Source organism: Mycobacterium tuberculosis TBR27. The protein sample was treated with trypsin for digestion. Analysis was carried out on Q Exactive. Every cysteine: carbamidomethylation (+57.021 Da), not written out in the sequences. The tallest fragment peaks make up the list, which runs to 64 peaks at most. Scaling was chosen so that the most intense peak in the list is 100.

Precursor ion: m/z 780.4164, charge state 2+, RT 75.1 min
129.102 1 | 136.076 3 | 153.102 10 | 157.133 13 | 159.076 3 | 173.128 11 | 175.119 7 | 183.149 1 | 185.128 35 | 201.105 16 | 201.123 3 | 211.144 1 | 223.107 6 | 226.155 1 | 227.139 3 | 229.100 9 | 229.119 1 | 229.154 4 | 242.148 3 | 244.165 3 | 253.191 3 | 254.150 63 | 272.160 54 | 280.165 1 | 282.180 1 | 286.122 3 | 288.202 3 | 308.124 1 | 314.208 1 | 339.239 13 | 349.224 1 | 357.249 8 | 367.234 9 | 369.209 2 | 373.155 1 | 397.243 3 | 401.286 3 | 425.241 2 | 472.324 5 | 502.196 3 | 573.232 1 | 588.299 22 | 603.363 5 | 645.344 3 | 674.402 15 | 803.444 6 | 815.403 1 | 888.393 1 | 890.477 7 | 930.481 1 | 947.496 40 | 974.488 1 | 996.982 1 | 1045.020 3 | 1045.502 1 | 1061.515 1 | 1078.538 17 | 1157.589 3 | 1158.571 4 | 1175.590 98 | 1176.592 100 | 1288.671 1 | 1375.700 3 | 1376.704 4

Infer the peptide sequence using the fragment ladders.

The neutral mass is 1558.818 Da for the 2+ precursor at m/z 780.4164.

y ladder (C-terminus first), start = water + proton (19.018):
y1 175.119: +156.101 = R
y2 288.202: +113.083 = L/I
y3 401.286: +113.084 = L/I
y4 472.324: +71.038 = A
y5 603.363: +131.039 = M
y6 674.402: +71.039 = A
y7 803.444: +129.042 = E
y8 890.477: +87.033 = S
y9 947.496: +57.019 = G
y10 1078.538: +131.042 = M
y11 1175.590: +97.052 = P
y12 1288.671: +113.081 = L/I
y13 1375.700: +87.029 = S
Subtracting the last y ion from MH+: 184.13 = perhaps A + L/I (order unknown)

b ladder (N-terminus first), start = proton (1.007):
b2 185.128: +184.121 = perhaps A + L/I (order unknown)
b3 272.160: +87.032 = S

These steps get as far as <gap 184.121>SLPMGSEAMALLR, leaving the gaps open. L = Leu or Ile.

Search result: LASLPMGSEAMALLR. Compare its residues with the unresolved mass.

The gap of 184.121 is LA, calculated 184.121.
Whole peptide: calculated 1558.821 Da, measured 1558.818.

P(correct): 99%
Peak labels:
mz,ion
1176.592,y11 isotope
1175.590,y11
254.150,b3-H2O
272.160,b3
947.496,y9
185.128,b2
588.299,y11++
1078.538,y10
201.105,int. PM-CO
674.402,y6
157.133,a2
173.128,int. SL-CO
367.234,b4-H2O
229.100,int. PM
175.119,y1
890.477,y8
803.444,y7
472.324,y4
603.363,y5
1158.571,y11-NH3
1376.704,y13 isotope
201.123,int. SL
1157.589,y11-H2O
401.286,y3
288.202,y2
1375.700,y13
286.122,int. PMG
159.076,int. AS
502.196,int. PMGSE
244.165,a3
369.209,int. ASLP
373.155,int. PMGS
1288.671,y12
211.144,int. LP
183.149,int. LP-CO
1061.515,y10-NH3
573.232,int. PMGSEA